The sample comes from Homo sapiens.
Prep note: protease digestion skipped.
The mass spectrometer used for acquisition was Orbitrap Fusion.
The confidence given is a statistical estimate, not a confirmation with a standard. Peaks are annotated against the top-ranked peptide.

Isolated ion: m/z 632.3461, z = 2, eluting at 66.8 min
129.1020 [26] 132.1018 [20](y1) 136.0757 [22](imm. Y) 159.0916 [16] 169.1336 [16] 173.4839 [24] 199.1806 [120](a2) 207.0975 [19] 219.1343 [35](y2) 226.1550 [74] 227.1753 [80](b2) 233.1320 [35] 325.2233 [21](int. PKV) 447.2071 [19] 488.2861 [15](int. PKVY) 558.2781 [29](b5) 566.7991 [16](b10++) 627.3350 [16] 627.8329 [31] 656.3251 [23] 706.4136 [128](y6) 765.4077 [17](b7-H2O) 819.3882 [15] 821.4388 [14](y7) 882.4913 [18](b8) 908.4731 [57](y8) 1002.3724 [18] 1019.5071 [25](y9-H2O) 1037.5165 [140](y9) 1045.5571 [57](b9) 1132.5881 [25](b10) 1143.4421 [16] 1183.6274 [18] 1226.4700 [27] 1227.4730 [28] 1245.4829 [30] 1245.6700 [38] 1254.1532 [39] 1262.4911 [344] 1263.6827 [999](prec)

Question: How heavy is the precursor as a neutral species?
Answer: In daltons, 1262.678, from (m/z − 1.00728) × 2.

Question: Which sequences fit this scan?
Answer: LLESDPKVYSL - 0.99

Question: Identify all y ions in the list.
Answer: y1, y2, y6, y7, y8 and y9.

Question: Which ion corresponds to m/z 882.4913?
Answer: m/z 882.4913, ion b8, the first 8 residues (LLESDPKV), charge 1+.